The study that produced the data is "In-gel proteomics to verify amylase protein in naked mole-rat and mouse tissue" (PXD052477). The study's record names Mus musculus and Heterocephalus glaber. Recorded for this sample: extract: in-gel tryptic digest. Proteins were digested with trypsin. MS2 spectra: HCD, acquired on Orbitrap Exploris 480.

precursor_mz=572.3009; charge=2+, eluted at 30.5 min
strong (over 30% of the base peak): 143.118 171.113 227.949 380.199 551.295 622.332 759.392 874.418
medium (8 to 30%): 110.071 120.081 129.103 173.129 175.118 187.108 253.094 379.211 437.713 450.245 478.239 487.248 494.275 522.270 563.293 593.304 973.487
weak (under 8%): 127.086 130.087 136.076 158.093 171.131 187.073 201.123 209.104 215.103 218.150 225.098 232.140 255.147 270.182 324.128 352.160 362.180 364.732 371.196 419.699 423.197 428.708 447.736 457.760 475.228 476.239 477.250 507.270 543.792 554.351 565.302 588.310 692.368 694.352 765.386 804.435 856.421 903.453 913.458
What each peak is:
y6: 622.33
y5: 551.30
y8: 874.42
y7: 759.39
y7 2+: 380.20
a2: 143.12
b2: 171.11
y8 2+: 437.71
int. VD-CO: 187.11
y9 2+: 487.25
H immonium: 110.07
a5: 494.28
y9: 973.49
y4: 450.25
prec-H2O 2+: 563.29
b5: 522.27
F immonium: 120.08
y1: 175.12
int. DH: 253.09
y9-H2O 2+: 478.24
b6: 593.30
y3: 379.21
int. HA: 209.10
y8-H2O 2+: 428.71
y2: 232.14
y1-NH3: 158.09
int. VDH: 352.16
y7-H2O 2+: 371.20
y10 2+: 543.79
int. DH-CO: 225.10
int. VDHA: 423.20
b3: 270.18
y3-NH3: 362.18
int. VD: 215.10
b7: 694.35
b8: 765.39
b10-H2O 2+: 476.24
Sequence: GLVDHATAFGR
Match confidence: 99%
Not ruled out: none
Elemental formula: C50H78N16O15
Explained intensity: 82%
Bonds covered: 10 of 10
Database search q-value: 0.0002